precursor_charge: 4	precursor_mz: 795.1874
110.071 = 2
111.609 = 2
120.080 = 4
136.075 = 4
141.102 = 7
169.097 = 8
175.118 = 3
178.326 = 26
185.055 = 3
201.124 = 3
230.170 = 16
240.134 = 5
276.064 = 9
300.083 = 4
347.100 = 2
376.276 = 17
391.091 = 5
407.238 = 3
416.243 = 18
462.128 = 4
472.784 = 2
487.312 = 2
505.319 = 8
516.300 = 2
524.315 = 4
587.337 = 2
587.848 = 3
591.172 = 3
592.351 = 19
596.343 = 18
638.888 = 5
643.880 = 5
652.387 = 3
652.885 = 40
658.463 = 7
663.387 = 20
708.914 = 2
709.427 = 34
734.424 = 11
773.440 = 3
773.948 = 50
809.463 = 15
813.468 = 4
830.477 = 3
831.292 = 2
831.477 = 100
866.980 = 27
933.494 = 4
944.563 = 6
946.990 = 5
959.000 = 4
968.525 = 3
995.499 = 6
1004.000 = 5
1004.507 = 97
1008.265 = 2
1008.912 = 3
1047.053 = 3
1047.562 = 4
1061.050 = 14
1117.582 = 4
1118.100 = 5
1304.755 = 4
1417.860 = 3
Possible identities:
1. (+229.16)-AK(+229.16)PYEGSILEADC(+57.02)DILIPAASEK(+229.16) (prob. 99%)
PTMs: a TMT 6/10/11-plex tag on the N-terminus, a TMT 6/10/11-plex tag on K2, carbamidomethylation on C13 and a TMT 6/10/11-plex tag on K23; Formula: C133[13C]12H236N29[15N]3O44S; Matched intensity: 84%; Bond coverage: 18 of 22; Taxon: Homo sapiens; Neutral mass: 3176.720 Da
Assigned peaks:
110.071 = 2 <n/a>
111.609 = 2 <n/a>
120.080 = 4 <n/a>
136.075 = 4 <imm. Y>
141.102 = 7 <internal PA-CO>
169.097 = 8 <internal PA>
175.118 = 3 <n/a>
178.326 = 26 <n/a>
185.055 = 3 <n/a>
201.124 = 3 <internal SI>
230.170 = 16 <intact tag>
240.134 = 5 <internal PAA>
276.064 = 9 <internal DC(+57.02)>
300.083 = 4 <n/a>
347.100 = 2 <internal ADC(+57.02)>
376.276 = 17 <y1>
391.091 = 5 <internal DC(+57.02)D>
407.238 = 3 <y6-H2O 2+>
416.243 = 18 <y6 2+>
462.128 = 4 <internal ADC(+57.02)D>
472.784 = 2 <y7 2+>
487.312 = 2 <y2-H2O>
505.319 = 8 <y2>
516.300 = 2 <n/a>
524.315 = 4 <b5 2+>
587.337 = 2 <b7-H2O 2+>
587.848 = 3 <n/a>
591.172 = 3 <n/a>
592.351 = 19 <y3>
596.343 = 18 <b7 2+>
638.888 = 5 <n/a>
643.880 = 5 <b8-H2O 2+>
652.387 = 3 <n/a>
652.885 = 40 <b8 2+>
658.463 = 7 <b2>
663.387 = 20 <y4>
708.914 = 2 <n/a>
709.427 = 34 <b9 2+>
734.424 = 11 <y5>
773.440 = 3 <n/a>
773.948 = 50 <b10 2+>
809.463 = 15 <b11 2+>
813.468 = 4 <y6-H2O>
830.477 = 3 <n/a>
831.292 = 2 <n/a>
831.477 = 100 <y6>
866.980 = 27 <b12 2+>
933.494 = 4 <n/a>
944.563 = 6 <y7>
946.990 = 5 <b13 2+>
959.000 = 4 <n/a>
968.525 = 3 <n/a>
995.499 = 6 <b14-H2O 2+>
1004.000 = 5 <n/a>
1004.507 = 97 <b14 2+>
1008.265 = 2 <n/a>
1008.912 = 3 <n/a>
1047.053 = 3 <n/a>
1047.562 = 4 <n/a>
1061.050 = 14 <b15 2+>
1117.582 = 4 <n/a>
1118.100 = 5 <n/a>
1304.755 = 4 <b8>
1417.860 = 3 <n/a>

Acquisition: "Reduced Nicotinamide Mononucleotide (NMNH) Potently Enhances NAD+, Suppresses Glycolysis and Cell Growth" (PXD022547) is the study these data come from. In terms of species, the sample is from Homo sapiens. Proteins extracted in 8 M urea, reduced, alkylated, trypsin digested 14 h, TMT sixplex labelled, pooled, desalted, HPLC fractionated; nano-LC-MS/MS on Orbitrap Fusion Lumos in data-dependent acquisition. Recorded for this sample: material: cultured cells. Protein cleavage by trypsin. The instrument in this experiment was Orbitrap Fusion Lumos; ions were fragmented by HCD.